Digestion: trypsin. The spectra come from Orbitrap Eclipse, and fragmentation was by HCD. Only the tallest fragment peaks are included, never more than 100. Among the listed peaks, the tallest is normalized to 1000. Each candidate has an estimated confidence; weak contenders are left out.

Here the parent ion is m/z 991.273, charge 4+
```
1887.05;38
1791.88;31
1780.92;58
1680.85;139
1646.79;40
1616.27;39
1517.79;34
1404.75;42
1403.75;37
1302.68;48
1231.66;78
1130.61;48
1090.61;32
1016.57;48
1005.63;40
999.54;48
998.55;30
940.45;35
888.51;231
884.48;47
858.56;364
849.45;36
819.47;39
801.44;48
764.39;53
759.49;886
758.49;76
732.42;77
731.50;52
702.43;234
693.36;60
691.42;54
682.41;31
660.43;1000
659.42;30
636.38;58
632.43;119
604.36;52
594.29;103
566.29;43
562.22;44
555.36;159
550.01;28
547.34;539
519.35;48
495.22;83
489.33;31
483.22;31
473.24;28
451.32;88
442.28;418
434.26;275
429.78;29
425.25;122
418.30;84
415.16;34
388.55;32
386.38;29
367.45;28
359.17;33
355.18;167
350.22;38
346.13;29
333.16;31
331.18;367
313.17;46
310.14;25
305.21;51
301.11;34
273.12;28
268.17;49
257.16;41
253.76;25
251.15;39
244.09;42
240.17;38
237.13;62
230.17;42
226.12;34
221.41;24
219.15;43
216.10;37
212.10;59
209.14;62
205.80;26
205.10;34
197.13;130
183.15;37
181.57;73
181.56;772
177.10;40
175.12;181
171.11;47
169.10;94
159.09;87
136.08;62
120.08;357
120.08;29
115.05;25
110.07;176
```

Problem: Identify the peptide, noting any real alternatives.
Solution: [TMTpro]-ELIVVFGGGNEGIVDELHVYNTATNQWFIPAVR (99%)

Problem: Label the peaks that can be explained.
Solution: 110.07 imm H | 115.05 int(GG) | 120.08 imm F | 136.08 imm Y | 159.09 imm W | 169.10 int(PA) | 171.11 int(GI) | 175.12 y1 | 177.10 int(FG-CO) | 205.10 int(FG) | 209.14 int(HV-CO) | 216.10 int(NT) | 237.13 int(HV) | 244.09 int(NE) | 251.15 int(LH) | 257.16 y2-NH3 | 268.17 int(PAV) | 301.11 int(GNE) | 305.21 cleaved tag | 350.22 int(LHV) | 425.25 y4-NH3 | 434.26 b1 | 442.28 y4 | 495.22 int(DELH) | 519.35 a2 | 547.34 b2 | 555.36 y5 | 632.43 a3 | 660.43 b3 | 702.43 y6 | 731.50 a4 | 759.49 b4 | 858.56 b5 | 888.51 y7 | 999.54 y8-NH3 | 1005.63 b6 | 1016.57 y8 | 1130.61 y9 | 1231.66 y10 | 1302.68 y11 | 1403.75 y12 | 1404.75 y12 isotope | 1517.79 y13 | 1680.85 y14

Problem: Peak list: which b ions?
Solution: b1, b2, b3, b4, b5 and b6.

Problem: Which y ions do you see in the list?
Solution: y1, y4, y5, y6, y7, y8, y9, y10, y11, y12, y13 and y14.